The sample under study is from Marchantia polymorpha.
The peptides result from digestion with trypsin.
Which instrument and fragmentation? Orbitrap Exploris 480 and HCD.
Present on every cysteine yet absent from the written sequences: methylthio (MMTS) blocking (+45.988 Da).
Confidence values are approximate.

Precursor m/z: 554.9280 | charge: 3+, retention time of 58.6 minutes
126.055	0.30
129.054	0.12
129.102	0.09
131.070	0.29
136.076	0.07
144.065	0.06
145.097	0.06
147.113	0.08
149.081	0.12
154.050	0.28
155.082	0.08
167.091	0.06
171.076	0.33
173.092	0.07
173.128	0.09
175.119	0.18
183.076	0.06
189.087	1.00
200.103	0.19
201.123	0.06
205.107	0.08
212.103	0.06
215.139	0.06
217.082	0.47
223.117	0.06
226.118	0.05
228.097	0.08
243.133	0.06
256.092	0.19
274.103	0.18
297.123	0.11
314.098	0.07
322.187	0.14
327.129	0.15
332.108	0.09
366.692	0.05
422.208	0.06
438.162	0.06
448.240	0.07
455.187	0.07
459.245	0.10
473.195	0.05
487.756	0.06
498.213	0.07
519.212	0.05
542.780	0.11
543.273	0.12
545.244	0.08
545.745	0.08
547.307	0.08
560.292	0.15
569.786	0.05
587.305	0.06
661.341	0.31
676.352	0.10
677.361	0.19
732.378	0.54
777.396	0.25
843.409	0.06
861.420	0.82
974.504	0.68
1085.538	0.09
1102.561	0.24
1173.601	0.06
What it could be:
- SEDGTAQLEATTHFR 99%
Modifications: none | Intensity explained: 61% | Bond coverage: 12 of 14 | Protein match: Importin subunit alpha (AXG93_154s1720, A0A176VIB3) | Taxon: Marchantia polymorpha | Neutral mass: 1661.762 Da | Peptide ends: one end was not made by the enzyme
Ion assignments:
* 175.119 = y1 +R
* 322.187 = y2 +F
* 459.245 = y3 +H
* 560.292 = y4 +T
* 661.341 = y5 +T
* 732.378 = y6 +A
* 366.692 = y6^2
* 861.420 = y7 +E
* 974.504 = y8 +L
* 487.756 = y8^2
* 1102.561 = y9 +Q
* 1173.601 = y10 +A
* 587.305 = y10^2
* 217.082 = b2 +SE
* 332.108 = b3 +D
* 843.409 = y7-H2O
* 422.208 = y7-H2O^2
* 1085.538 = y9-NH3
* 542.780 = y9-H2O^2
* 314.098 = b3-H2O
* 189.087 = a2
* 145.097 = int TA-CO
* 155.082 = int TA-H2O
* 173.092 = int TA
* 200.103 = int AQ
* 215.139 = int LE-CO
* 243.133 = int LE
* 256.092 = int DGT-H2O
* 274.103 = int DGT